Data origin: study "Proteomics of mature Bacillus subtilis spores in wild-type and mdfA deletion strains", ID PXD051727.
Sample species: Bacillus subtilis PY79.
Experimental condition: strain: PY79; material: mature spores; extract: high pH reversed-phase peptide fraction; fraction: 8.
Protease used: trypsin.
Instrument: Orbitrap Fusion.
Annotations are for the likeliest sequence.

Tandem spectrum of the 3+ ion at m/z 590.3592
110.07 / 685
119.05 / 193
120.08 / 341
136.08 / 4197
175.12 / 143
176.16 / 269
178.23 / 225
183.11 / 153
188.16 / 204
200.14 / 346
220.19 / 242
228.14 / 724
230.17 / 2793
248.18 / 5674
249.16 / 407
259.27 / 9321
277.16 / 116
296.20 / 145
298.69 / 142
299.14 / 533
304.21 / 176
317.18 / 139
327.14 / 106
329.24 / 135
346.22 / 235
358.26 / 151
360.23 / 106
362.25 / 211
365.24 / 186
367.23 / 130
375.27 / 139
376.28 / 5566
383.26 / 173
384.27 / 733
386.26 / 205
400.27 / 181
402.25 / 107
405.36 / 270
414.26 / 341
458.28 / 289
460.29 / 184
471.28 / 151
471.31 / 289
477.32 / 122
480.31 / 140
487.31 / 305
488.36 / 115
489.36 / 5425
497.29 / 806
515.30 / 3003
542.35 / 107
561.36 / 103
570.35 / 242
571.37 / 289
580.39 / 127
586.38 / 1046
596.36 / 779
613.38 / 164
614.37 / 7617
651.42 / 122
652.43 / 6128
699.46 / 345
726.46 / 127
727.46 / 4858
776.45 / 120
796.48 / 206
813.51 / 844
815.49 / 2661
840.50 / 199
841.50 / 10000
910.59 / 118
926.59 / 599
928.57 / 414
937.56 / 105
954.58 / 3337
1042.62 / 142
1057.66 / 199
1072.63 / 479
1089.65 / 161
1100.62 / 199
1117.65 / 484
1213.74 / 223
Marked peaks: 376.28 y1 +K[TMT6plex], 489.36 y2 +L, 652.43 y3 +Y, 815.49 y4 +Y, 928.57 y5 +L, 1042.62 y6 +N, 414.26 b2 +[TMT6plex]-PS, 515.30 b3 +T, 614.37 b4 +V, 727.46 b5 +I, 841.50 b6 +N, 954.58 b7 +L, 1117.65 b8 +Y, 497.29 b3-18, 596.36 b4-18, 937.56 b7-17, 1100.62 b8-17, 386.26 a2, 487.31 a3, 586.38 a4, 699.46 a5, 813.51 a6, 926.59 a7, 1089.65 a8, 200.14 internal IN-28, 228.14 internal IN, 249.16 internal LY-28, 277.16 internal LY, 299.14 internal YY-28, 327.14 internal YY, 136.08 Imm-Y, 230.17 intact tag
Candidates:
* [TMT6plex]-PSTVINLYYLK[TMT6plex] [very strong]
Modified residues: a TMT 6/10/11-plex tag on the N-terminus and a TMT 6/10/11-plex tag on K11
Calculated mass: 1768.0541 Da
Matched intensity: 72%
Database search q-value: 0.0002
Order taken from the database: P1-S2